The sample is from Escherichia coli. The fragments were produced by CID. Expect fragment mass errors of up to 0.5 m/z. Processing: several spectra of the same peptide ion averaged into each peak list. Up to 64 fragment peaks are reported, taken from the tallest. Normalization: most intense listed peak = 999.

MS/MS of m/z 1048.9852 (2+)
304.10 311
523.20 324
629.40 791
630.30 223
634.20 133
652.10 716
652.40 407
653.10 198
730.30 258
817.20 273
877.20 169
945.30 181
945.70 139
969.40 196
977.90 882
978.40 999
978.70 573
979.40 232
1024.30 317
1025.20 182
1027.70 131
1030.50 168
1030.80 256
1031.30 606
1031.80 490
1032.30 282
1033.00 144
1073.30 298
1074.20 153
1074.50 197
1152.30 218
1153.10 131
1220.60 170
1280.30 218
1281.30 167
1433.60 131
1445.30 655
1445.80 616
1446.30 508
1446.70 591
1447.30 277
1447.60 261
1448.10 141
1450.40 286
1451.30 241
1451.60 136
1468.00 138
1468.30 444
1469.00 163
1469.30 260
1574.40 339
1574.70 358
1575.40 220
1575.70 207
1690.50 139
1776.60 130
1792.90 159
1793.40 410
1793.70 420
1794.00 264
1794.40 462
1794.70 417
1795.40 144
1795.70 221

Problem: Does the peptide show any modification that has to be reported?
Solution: No reportable modification.

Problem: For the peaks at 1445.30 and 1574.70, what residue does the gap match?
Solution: The gap comes to 129.40. The residue that fits is glutamate (E), residue mass 129.04.

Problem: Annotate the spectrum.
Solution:
978.40,y17²⁺
629.40,y5
652.10,b6
1445.30,y13
1468.30,b14
1793.70,b17
1574.70,y14
523.20,b5
1024.30,b9
304.10,y2
1073.30,y10
1450.40,b14-H2O
817.20,y7
730.30,y6
1451.30,b14-H2O isotope
630.30,y5 isotope
1152.30,b11
1280.30,b12
1025.20,b9 isotope
945.30,y8
1220.60,y11
877.20,b8
1281.30,b12 isotope
1074.20,y10 isotope
634.20,b6-H2O
1776.60,b17-NH3

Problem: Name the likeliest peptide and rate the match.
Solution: AAHQDEPQFGAQSTPLDER [99%]

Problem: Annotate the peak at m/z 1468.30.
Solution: That's b14 at m/z 1468.30, in other words the first 14 residues (AAHQDEPQFGAQST), charge 1+.

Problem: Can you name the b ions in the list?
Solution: b5, b6, b8, b9, b11, b12, b14 and b17.